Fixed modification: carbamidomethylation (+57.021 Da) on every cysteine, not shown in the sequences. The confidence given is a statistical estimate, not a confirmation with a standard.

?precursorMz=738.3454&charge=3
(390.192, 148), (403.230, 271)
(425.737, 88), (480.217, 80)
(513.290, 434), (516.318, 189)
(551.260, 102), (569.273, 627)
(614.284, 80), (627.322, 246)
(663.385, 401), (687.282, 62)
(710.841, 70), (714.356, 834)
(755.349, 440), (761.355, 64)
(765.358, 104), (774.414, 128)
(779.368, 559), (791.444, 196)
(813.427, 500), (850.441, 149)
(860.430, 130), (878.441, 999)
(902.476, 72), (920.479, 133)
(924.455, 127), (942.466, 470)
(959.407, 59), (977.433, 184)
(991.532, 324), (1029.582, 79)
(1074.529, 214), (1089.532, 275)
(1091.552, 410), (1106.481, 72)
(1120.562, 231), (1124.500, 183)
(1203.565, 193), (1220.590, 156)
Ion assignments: nothing assigned
Possible identities: no reliable match
Precursor neutral mass: 2212.014 Da

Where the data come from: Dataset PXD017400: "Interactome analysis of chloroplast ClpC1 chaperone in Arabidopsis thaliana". Organism: Arabidopsis thaliana. Digest: trypsin. What were the spectra measured on? Q Exactive.